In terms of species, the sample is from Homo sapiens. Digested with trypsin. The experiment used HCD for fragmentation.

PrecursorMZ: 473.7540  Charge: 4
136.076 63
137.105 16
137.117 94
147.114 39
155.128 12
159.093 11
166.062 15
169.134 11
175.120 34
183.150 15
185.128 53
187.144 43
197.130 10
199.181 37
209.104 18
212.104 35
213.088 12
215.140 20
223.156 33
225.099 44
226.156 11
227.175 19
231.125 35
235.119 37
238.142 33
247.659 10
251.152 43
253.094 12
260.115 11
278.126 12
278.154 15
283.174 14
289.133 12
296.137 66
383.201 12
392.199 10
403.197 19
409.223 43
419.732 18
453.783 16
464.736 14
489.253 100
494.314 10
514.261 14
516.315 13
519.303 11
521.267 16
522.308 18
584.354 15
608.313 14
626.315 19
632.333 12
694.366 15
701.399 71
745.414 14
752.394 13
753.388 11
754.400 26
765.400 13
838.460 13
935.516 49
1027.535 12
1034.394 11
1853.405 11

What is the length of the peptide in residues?
A total of 16 residues.

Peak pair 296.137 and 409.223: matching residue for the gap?
Observed difference: 113.086. Matching residue: leucine or isoleucine (L/I). Residue mass: 113.084.

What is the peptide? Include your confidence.
- ASHLLETLLC[Carbamidomethyl]KHPNMK | 0.99

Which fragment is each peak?
489.253  y4
296.137  b3
409.223  b4
147.114  y1
754.400  y6
626.315  y5
522.308  b5
278.154  y2
514.261  y8(2+)
752.394  b7
278.126  b3-18
1027.535  y8
392.199  y3
494.314  a5

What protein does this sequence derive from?
CCAAT/enhancer-binding protein zeta (CEBPZ, Q03701), residues 402 to 417.